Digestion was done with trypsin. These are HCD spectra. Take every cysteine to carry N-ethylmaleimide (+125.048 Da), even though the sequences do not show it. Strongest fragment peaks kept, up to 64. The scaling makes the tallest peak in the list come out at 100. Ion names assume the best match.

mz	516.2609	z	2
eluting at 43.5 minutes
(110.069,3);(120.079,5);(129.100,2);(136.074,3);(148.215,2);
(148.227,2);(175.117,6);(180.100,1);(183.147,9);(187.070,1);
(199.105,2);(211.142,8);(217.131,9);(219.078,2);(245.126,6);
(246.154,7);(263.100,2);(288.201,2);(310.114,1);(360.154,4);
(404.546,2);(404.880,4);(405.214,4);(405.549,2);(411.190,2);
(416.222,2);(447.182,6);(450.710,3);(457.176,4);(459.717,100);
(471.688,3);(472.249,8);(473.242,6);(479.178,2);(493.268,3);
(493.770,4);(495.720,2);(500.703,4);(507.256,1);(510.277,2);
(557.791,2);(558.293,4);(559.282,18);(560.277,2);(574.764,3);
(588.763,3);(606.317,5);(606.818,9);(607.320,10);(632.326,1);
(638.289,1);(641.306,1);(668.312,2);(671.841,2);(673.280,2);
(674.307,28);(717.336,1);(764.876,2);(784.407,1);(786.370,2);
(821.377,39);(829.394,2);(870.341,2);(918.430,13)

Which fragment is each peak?
120.08	imm(F)
175.12	y1
183.15	a2
211.14	b2
217.13	int PF-28
245.13	int PF
246.15	y2
263.10	int FD
360.15	int PFD
411.19	y7^2+
450.71	y8-18^2+
459.72	y8^2+
472.25	y4
473.24	b4
507.26	precursor-18^2+
559.28	y5
560.28	b5
673.28	int PFDSPE
674.31	y6
786.37	b7
821.38	y7
918.43	y8

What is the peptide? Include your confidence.
1. LPFDSPEAR (confident)

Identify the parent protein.
Ribonucleoside-diphosphate reductase (Rt10032_c14g5229, A0A511KLG3, Rhodotorula toruloides), residues 522 to 530; it is shared, with other genes numbering 3.

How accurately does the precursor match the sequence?
With a calculated m/z of 516.2615, the error comes to -1.1 ppm.

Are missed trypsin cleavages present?
No, none.